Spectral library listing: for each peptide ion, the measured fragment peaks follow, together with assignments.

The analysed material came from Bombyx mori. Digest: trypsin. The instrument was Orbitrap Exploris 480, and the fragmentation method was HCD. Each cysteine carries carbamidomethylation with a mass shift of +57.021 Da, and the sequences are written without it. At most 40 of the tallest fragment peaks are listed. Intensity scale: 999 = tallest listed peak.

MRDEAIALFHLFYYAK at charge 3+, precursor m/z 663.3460
1088.567	154 (y8)
1047.536	999 (b9)
1019.539	329 (a9)
941.492	320 (y7)
900.467	732 (b8)
872.466	292 (a8)
804.918	162
804.429	564 (y6)
787.382	804 (b7)
759.385	149 (a7)
722.878	352 (b12++)
716.342	336 (b6)
691.349	397 (y5)
688.344	118 (a6)
649.345	443 (b11++)
646.272	227
603.259	425 (b5)
592.801	642 (b10++)
578.799	141
561.283	112 (internal HLFY)
544.282	225 (y4)
471.252	226 (y7++)
451.221	358
450.219	222
449.214	123
417.223	158
398.223	169 (internal LFH)
381.216	248 (y3)
285.134	127 (internal FH)
261.162	199 (internal LF)
251.151	224 (internal HL)
242.152	581
235.122	150
233.167	251 (internal LF-CO)
218.151	454 (y2)
201.124	140 (y2-NH3)
200.140	129 (y2-H2O)
185.129	126 (internal AI)
175.120	332
159.093	186
Certainty: confident, 99%

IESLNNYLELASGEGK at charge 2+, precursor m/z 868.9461
1494.754	318 (y14)
1407.721	117 (y13)
1294.637	567 (y12)
1277.612	137 (y12-NH3)
1262.727	147
1257.576	110
1180.593	387 (y11)
1094.516	109
1066.550	507 (y10)
980.421	123
911.459	201
903.485	979 (y9)
850.443	167
817.376	143 (b7-NH3)
790.400	735 (y8)
772.385	171 (y8-H2O)
661.357	645 (y7)
654.315	143 (b6-NH3)
592.276	110
548.271	728 (y6)
489.203	114
477.234	779 (y5)
472.285	147
392.156	152
390.201	343 (y4)
375.134	172
330.168	599 (b3)
315.169	137 (y3-H2O)
312.157	516 (b3-H2O)
286.088	121
260.199	157
243.136	999 (b2)
233.167	116
229.095	147 (internal NN)
215.141	780 (a2)
204.136	453 (y2)
201.124	176 (internal SL)
191.083	153
175.120	141
173.130	300 (internal SL-CO)
Certainty: confident, 99%

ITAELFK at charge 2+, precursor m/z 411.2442
708.397	266 (y6)
607.349	149 (y5)
586.379	149
585.374	65
536.311	44 (y4)
518.298	18 (y4-H2O)
473.294	117
472.291	94
415.221	66 (b4)
407.267	71 (y3)
397.211	14 (b4-H2O)
387.227	17 (a4)
314.173	76 (internal AEL)
302.137	135 (internal TAE)
294.183	160 (y2)
276.173	20 (y2-H2O)
272.173	24
255.147	54
249.161	16
243.136	15 (internal EL)
235.109	51
233.166	18
215.140	52 (b2)
207.114	160
201.088	64 (internal AE)
197.130	23 (b2-H2O)
187.145	150 (a2)
175.120	17
173.093	65 (internal TA)
169.134	15
152.108	21
147.114	91 (y1)
145.098	23 (internal TA-CO)
142.124	67
136.077	192
130.087	34 (y1-NH3)
129.103	59 (y1-H2O)
120.082	59 (immonium F)
113.072	17
86.097	999 (immonium L/I)
Certainty: confident, 99%